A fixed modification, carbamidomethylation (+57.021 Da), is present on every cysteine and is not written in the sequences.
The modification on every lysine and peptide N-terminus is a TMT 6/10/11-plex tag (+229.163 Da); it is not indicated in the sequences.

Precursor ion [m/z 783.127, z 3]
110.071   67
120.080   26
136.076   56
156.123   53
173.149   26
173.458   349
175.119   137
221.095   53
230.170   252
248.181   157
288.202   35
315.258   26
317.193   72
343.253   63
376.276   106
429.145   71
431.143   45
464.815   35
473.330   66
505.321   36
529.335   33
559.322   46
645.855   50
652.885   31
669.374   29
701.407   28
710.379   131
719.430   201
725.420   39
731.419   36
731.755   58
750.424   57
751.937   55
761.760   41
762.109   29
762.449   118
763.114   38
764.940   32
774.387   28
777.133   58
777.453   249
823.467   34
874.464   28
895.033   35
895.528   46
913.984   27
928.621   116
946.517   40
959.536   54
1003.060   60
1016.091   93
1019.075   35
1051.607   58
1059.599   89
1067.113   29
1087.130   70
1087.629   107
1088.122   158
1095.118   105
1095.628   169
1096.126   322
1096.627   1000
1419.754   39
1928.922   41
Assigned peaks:
ion	m/z
y1 +R	175.119
y3 +AA	317.193
y5 +IE	559.322
y9(2+)	645.855
y10 +E	1419.754
y10(2+)	710.379
y12(2+) +KD	946.517
y13(2+) +L	1003.060
b1 +I	343.253
b4 +LKD	928.621
b4(2+)	464.815
b5(2+) +E	529.335
b9(2+)	895.033
b11(2+) +IE	1016.091
b12(2+) +A	1051.607
b13(2+) +A	1087.130
a1	315.258
parent-NH3(3+)	777.453
tag ion	230.170
b9(2+) iso1	895.528
b13(2+) iso1	1087.629
b13(2+) iso2	1088.122
Rank 1: ILKDEMNKEIEAAR (99%)
Modified residues: only the fixed ones
Elemental formula: C94[13C]12H182N23[15N]3O30S
Monoisotopic mass: 2346.3550 Da
Matched intensity: 33%
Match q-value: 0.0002
From protein: Outer dense fiber protein 2 (ODF2, Q5BJF6)
Residues: 573-586
Taxon: Homo sapiens

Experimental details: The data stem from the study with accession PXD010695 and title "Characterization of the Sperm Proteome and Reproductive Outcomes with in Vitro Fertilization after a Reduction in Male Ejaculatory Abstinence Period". Taxonomy: Homo sapiens. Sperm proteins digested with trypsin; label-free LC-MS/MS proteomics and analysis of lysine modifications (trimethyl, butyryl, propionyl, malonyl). Sample details: material: sperm from semen; clinical group: normal. Protease: trypsin. Recorded with HCD fragmentation (instrument: Orbitrap Fusion).